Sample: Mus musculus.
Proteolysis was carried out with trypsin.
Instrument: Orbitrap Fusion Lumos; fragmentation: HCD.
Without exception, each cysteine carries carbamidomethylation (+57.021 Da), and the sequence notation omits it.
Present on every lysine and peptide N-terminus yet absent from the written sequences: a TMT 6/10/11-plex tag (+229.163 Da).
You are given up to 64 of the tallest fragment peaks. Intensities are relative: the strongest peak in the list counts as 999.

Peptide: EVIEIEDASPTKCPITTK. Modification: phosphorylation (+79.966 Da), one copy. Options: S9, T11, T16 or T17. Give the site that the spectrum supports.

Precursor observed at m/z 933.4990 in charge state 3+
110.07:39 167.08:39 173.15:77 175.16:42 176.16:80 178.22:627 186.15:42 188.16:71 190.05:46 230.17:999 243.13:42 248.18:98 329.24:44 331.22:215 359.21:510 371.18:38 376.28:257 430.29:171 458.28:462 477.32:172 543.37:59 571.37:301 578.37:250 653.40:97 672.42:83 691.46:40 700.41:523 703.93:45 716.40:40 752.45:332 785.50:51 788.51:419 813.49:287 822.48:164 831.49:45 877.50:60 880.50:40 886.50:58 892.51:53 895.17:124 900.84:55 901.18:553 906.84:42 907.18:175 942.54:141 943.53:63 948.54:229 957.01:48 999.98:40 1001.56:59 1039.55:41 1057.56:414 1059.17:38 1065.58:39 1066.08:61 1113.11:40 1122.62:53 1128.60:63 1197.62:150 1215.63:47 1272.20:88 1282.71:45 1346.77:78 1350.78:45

Compatible with y8^2 at 703.93 and y9^2 at 752.45: S9. Not compatible: T11. Ion evidence (y3 at 578.37, y9^2 at 752.45 and y5 at 788.51) fits S9, not T16. S9 accounts for y3 at 578.37, y9^2 at 752.45 and y5 at 788.51, which T17 cannot do. The modification is assigned to S9: EVIEIEDAS(+79.97)PTKCPITTK.

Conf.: 99%
Peak assignments: {"230.17": "cleaved tag", "243.13": "IE internal", "331.22": "a1", "359.21": "b1", "371.18": "CPI internal", "376.28": "y1", "430.29": "a2", "458.28": "b2", "477.32": "y2", "543.37": "a3", "571.37": "b3", "578.37": "y3", "653.40": "y7^2", "672.42": "a4", "691.46": "y4", "700.41": "b4", "703.93": "y8^2", "716.40": "PTKC internal", "752.45": "y9^2", "785.50": "a5", "788.51": "y5", "813.49": "b5", "822.48": "y11-H3PO4^2", "900.84": "parent-H3PO4^3", "942.54": "b6", "948.54": "y6", "957.01": "b13-H3PO4^2", "1039.55": "b7-H2O", "1057.56": "b7", "1065.58": "y15-H3PO4^2", "1066.08": "y15-H3PO4^2 isotope", "1128.60": "b8", "1197.62": "b9-H3PO4"}